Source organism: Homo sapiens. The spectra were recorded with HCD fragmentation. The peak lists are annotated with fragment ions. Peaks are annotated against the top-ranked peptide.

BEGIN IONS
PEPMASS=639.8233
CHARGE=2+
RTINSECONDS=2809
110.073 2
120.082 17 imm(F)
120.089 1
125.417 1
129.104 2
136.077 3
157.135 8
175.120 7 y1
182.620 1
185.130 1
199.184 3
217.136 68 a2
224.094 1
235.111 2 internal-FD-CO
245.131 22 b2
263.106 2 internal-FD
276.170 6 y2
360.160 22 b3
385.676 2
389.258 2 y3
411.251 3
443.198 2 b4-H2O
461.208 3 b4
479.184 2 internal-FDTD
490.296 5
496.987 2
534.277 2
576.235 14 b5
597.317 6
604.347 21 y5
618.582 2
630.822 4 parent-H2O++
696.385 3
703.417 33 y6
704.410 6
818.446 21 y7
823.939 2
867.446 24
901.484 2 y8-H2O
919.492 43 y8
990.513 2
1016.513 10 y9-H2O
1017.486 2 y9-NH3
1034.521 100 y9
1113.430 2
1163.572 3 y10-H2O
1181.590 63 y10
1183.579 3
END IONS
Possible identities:
1) PFDTDVNTLTR, almost certain, 99%
Modifications: none | Calculated monoisotopic mass: 1277.6252 Da | Intensity explained: 84% | Cleavages seen: 9 of 10 | Protein: Fructose-1,6-bisphosphatase 1 (FBP1, P09467) | Protein's organism: Homo sapiens | Stretches of unproven order: N7-T8